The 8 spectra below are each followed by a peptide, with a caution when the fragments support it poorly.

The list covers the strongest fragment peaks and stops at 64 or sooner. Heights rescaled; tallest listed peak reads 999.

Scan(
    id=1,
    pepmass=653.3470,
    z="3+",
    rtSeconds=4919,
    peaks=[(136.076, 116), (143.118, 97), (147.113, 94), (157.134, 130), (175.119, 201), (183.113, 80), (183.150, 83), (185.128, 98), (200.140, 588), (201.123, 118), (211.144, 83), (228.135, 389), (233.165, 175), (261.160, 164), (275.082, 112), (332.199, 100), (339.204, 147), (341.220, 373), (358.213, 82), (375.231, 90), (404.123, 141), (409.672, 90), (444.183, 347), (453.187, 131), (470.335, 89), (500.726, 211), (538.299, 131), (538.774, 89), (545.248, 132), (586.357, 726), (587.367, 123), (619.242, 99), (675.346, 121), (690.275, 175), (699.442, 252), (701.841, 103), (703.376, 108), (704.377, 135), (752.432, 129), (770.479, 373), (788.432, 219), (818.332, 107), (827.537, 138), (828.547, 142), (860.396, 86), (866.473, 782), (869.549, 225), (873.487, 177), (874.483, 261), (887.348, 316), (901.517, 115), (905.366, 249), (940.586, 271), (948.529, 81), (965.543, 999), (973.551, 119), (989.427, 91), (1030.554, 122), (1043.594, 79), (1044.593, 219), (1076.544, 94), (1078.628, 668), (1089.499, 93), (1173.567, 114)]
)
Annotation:
y1 +K: 147.113
y5: 586.357
y6 +L: 699.442
y7 +A: 770.479
y8 +V: 869.549
y9 +A: 940.586
b6: 619.242
b7 +A: 690.275
b8 +Q: 818.332
b9 +S: 905.366
b11 +LA: 1089.499
y3-H2O: 358.213
y6-H2O++: 341.220
b9-H2O: 887.348
int(PLQ): 339.204
Leading candidate: M[+15.9949]PSESAAQSLAVALPLQTK
Est. probability: 99%
Modified residues: oxidation on M1 | Intensity explained: 28%

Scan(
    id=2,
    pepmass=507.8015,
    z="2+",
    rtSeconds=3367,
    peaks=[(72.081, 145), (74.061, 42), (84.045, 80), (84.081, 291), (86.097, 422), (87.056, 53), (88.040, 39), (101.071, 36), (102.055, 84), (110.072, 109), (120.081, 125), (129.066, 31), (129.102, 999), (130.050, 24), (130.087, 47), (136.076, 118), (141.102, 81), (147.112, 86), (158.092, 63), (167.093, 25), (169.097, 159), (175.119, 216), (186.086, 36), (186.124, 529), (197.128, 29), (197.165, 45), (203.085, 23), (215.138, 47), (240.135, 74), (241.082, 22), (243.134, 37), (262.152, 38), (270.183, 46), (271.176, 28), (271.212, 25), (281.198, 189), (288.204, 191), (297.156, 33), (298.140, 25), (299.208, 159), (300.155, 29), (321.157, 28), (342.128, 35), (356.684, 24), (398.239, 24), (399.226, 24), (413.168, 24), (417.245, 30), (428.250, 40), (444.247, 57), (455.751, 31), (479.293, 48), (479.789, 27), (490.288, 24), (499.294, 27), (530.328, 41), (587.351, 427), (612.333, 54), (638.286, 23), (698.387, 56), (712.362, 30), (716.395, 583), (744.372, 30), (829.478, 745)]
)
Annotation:
y1 +R: 175.119
y2 +L: 288.204
y3 +E: 417.245
y4 +L: 530.328
y5 +G: 587.351
y6 +E: 716.395
y7 +L: 829.478
y8++ +K: 479.293
b2 +GK: 186.124
b3 +L: 299.208
b4 +E: 428.250
y1-NH3: 158.092
y2-NH3: 271.176
y6-H2O: 698.387
b2-NH3: 169.097
b3-H2O: 281.198
a3: 271.212
int(LE-CO): 215.138
int(LE): 243.134
int(LEG): 300.155
immonium E-H2O: 84.045
immonium K-NH3: 84.081
immonium L/I: 86.097
immonium E: 102.055
Leading candidate: GKLEGLELR
Est. probability: 99%
Modified residues: none | Intensity explained: 62%

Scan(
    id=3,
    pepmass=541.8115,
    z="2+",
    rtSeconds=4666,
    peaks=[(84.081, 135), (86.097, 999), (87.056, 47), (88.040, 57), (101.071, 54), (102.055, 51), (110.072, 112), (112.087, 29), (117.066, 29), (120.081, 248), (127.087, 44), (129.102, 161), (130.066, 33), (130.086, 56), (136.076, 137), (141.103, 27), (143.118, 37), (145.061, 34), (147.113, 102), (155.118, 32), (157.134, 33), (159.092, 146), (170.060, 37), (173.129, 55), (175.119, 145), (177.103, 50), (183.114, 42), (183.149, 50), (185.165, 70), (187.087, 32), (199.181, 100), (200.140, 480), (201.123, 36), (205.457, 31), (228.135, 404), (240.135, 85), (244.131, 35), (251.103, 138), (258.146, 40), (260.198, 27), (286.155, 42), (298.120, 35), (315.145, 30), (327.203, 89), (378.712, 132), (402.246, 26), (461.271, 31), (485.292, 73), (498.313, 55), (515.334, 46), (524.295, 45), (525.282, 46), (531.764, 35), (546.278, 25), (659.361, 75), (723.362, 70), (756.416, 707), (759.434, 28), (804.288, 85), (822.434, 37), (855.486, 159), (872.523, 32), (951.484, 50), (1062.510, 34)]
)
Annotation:
y1 +R: 175.119
y5: 659.361
y6 +P: 756.416
y6++: 378.712
y7 +V: 855.486
b2 +NI: 228.135
b3 +V: 327.203
y2-NH3: 286.155
a1: 87.056
a2: 200.140
immonium L/I: 86.097
immonium Q: 101.071
immonium R-NH3: 112.087
immonium W: 159.092
Leading candidate: NIVPGWLQR
Est. probability: 95%
Modified residues: none | Intensity explained: 54%

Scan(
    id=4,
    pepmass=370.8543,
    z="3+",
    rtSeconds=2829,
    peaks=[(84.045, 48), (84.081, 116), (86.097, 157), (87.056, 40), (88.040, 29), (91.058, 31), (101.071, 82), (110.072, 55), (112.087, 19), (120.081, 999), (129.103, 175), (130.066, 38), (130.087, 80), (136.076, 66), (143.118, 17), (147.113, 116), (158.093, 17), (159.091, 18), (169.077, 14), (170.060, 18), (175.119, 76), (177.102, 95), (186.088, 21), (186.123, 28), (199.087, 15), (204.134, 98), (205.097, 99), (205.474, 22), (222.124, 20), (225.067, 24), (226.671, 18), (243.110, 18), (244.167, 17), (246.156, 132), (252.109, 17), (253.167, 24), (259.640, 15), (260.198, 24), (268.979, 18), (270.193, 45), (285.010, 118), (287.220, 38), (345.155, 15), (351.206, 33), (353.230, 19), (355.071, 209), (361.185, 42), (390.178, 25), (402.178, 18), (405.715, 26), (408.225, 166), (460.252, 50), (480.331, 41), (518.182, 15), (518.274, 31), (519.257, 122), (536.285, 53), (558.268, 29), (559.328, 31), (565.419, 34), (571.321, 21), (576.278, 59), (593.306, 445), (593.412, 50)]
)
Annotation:
y1 +R: 175.119
y2 +A: 246.156
y3 +D: 361.185
y4 +V: 460.252
y5 +V: 559.328
y7++ +NH: 405.715
y1-NH3: 158.093
a1: 87.056
immonium D: 88.040
immonium H: 110.072
immonium R-NH3: 112.087
immonium W: 159.091
Leading candidate: NWNHVVDAR
Est. probability: 90%
Modified residues: none | Intensity explained: 12%

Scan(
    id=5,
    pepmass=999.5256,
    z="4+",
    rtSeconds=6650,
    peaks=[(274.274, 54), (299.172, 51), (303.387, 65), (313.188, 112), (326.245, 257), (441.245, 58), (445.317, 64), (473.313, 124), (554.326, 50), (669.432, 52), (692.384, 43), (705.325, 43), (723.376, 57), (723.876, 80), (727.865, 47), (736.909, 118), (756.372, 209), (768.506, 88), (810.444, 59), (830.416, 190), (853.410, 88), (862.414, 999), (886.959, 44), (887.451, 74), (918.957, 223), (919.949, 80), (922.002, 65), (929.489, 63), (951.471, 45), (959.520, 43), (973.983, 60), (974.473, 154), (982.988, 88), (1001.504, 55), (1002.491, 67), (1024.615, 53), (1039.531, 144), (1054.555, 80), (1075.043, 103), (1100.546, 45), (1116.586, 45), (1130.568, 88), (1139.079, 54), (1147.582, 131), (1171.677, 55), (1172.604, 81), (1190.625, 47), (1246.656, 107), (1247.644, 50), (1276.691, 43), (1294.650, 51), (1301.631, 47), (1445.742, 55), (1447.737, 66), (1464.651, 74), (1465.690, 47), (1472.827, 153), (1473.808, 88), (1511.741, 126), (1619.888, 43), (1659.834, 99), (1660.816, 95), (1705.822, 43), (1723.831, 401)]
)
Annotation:
y9: 1054.555
y13++: 727.865
y14 +G: 1511.741
y14++: 756.372
y16 +PD: 1723.831
y16++: 862.414
y17++ +I: 918.957
y18++ +Q: 982.988
y19++ +L: 1039.531
y20++ +A: 1075.043
y21++ +Q: 1139.079
b3 +VLI: 326.245
b4 +F: 473.313
b6 +PV: 669.432
b7 +V: 768.506
b9 +QQ: 1024.615
b10 +F: 1171.677
b13 +TEA: 1472.827
b14 +F: 1619.888
y14-CH4SO: 1447.737
y16-CH4SO: 1659.834
y16-H2O: 1705.822
y16-CH4SO++: 830.416
y16-H2O++: 853.410
y17-CH4SO++: 886.959
y18-H2O++: 973.983
y18-NH3++: 974.473
y21-NH3++: 1130.568
a4: 445.317
int(VQA): 299.172
int(QAL): 313.188
int(QALQ): 441.245
Leading candidate: VLIFPVVQQFTEAFVQALQIPDGPTSDSGFKM[+15.9949]EVLK
Est. probability: 90%
Modified residues: oxidation on M32 | Intensity explained: 68%

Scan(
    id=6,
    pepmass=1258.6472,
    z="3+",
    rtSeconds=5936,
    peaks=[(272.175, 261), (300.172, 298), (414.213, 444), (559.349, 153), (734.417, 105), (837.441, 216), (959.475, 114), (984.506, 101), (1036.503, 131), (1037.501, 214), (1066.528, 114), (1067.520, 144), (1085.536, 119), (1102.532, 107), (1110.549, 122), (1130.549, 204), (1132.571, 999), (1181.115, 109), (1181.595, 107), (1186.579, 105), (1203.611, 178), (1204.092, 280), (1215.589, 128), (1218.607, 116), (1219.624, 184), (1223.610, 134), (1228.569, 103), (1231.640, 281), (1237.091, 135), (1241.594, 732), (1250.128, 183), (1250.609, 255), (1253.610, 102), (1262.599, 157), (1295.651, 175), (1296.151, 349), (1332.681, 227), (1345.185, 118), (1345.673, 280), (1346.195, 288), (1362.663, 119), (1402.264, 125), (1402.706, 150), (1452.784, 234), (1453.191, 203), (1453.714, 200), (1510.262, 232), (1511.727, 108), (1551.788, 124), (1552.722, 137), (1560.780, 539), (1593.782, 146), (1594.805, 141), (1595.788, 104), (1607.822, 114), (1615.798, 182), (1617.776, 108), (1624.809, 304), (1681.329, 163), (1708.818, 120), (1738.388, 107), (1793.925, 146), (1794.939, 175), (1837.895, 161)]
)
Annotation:
y5: 559.349
y7 +YD: 837.441
y10 +SAD: 1110.549
y11 +L: 1223.610
y24++: 1295.651
y25++ +V: 1345.185
b2 +LW: 300.172
b3 +N: 414.213
y29-NH3++: 1551.788
y30-NH3++: 1615.798
a2: 272.175
y24++ M+1: 1296.151
Leading candidate: LWNIQTDTLVAIFGGVEGHRDEVLSADYDLLGEK
Est. probability: 60%

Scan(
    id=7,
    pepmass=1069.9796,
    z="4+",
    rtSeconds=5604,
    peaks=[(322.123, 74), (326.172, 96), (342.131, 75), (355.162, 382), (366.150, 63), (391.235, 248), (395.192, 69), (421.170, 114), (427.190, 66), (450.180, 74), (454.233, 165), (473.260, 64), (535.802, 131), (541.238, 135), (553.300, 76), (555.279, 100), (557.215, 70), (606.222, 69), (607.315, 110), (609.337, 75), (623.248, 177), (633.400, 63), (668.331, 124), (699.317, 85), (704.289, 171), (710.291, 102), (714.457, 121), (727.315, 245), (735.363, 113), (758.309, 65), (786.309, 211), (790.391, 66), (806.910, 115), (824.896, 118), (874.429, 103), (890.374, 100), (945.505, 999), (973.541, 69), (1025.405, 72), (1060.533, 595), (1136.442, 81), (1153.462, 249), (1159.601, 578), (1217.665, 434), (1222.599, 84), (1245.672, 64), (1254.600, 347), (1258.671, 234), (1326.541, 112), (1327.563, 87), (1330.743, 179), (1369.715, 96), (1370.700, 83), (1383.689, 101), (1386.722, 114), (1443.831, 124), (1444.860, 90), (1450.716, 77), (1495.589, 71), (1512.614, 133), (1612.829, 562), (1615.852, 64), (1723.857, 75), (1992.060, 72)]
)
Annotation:
y3 +PFK: 391.235
y5 +TD: 607.315
y6 +Q: 735.363
y8 +PI: 945.505
y8++: 473.260
y9 +D: 1060.533
y10 +V: 1159.601
y11 +V: 1258.671
y12 +Q: 1386.722
y14 +PE: 1612.829
y14++: 806.910
b3 +MAY: 366.150
b5 +QE: 623.248
b6 +Y: 786.309
b11: 1326.541
b12 +W: 1512.614
y12-NH3: 1369.715
y15-NH3: 1723.857
b5-NH3: 606.222
b12-NH3: 1495.589
int(FC[+71.0371]): 322.123
int(DPI): 326.172
int(PED): 342.131
int(QPE): 355.162
int(YQE): 421.170
int(C[+71.0371]FQ): 450.180
int(PEQV): 454.233
int(PNSQN): 541.238
int(PEQVV): 553.300
int(PIQTD): 555.279
int(PEQVVD): 668.331
int(PEDTNF): 704.289
int(PNSQNW): 727.315
Leading candidate: MAYQEYPNSQNWPEDTNFC[+71.0371]FQPEQVVDPIQTDPFK
Est. probability: 90%
Modified residues: propionamide on C19 | Intensity explained: 65%

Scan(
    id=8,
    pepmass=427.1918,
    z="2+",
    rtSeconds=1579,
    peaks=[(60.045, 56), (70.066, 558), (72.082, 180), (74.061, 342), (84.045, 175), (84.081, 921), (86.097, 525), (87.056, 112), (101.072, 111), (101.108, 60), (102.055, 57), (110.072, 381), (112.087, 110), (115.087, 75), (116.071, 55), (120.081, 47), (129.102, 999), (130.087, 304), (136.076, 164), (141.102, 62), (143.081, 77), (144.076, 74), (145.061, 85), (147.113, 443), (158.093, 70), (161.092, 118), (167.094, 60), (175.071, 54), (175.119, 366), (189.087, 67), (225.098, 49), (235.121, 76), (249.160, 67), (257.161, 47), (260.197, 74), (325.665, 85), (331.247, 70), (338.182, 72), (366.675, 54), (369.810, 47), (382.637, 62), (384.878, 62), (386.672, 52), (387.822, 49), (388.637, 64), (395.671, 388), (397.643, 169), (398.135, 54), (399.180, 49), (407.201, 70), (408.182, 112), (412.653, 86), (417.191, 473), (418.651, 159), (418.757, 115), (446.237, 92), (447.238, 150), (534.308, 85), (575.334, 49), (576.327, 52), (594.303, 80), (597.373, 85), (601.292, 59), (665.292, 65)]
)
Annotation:
y1 +R: 175.119
y5: 665.292
b2 +TS: 189.087
b4 +DL: 417.191
y1-NH3: 158.093
y5-CH4SO: 601.292
b4-H2O: 399.180
a1: 74.061
a2: 161.092
immonium S: 60.045
immonium L/I: 86.097
immonium R-NH3: 112.087
Leading candidate: TSDLM[+15.9949]DR
Est. probability: 85%
Modified residues: oxidation on M5 | Intensity explained: 23%

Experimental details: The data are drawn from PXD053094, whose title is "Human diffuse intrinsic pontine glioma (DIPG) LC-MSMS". The sample under study is from Homo sapiens. Sample details: material: anti-Flag immunoprecipitate from whole-cell lysate; extract: Flag affinity pull-down, SDS-PAGE gel bands. The protease here was trypsin. These are HCD spectra acquired on Q Exactive HF.